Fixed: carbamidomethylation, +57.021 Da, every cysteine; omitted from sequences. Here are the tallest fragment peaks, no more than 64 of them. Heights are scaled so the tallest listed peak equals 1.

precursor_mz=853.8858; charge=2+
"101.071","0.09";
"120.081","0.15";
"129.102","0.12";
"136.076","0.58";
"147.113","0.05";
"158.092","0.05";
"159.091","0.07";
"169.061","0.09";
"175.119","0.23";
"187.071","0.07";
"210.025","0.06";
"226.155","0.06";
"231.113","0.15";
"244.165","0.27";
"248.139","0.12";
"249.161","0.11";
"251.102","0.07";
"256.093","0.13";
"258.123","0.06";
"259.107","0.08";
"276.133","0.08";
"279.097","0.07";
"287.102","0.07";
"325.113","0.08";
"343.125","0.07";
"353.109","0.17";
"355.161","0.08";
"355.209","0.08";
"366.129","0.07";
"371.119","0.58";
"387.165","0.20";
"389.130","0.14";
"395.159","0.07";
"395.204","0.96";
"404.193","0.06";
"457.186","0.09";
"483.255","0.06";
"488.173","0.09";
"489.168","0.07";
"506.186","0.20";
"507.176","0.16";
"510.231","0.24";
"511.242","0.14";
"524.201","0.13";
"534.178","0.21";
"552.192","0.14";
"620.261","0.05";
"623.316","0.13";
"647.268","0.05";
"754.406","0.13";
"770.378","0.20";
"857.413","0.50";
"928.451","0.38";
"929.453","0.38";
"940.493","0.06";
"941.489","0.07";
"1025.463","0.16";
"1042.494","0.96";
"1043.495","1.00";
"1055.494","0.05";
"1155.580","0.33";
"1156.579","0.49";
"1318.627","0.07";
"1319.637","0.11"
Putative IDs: {"EGSDYINASFIDGYR": "tentative, 50%", "EGSDYINASFLDGYR": "tentative, 50%"}
Observed mass: 1705.757 Da
Assignments, taking the likeliest candidate:
- 1043.495: y(9) iso1
- 1042.494: y(9)
- 395.204: y(3)
- 136.076: Imm-Y
- 371.119: b(4)-H2O
- 857.413: y(7)
- 929.453: y(8) iso1
- 928.451: y(8)
- 1155.580: y(10)
- 510.231: y(4)
- 175.119: y(1)
- 534.178: b(5)-H2O
- 770.378: y(6)
- 1025.463: y(9)-NH3
- 120.081: Imm-F
- 389.130: b(4)
- 552.192: b(5)
- 256.093: b(3)-H2O
- 623.316: y(5)
- 524.201: a(5)
- 1319.637: y(11) iso1
- 169.061: b(2)-H2O
- 366.129: internal SDY
- 251.102: internal DY-CO
- 187.071: b(2)
- 1318.627: y(11)
- 279.097: internal DY
- 647.268: b(6)-H2O
- 158.092: y(1)-NH3

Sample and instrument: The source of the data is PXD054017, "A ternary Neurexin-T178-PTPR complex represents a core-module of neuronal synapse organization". Species in the dataset: Mus musculus and Rattus norvegicus. Protease: trypsin.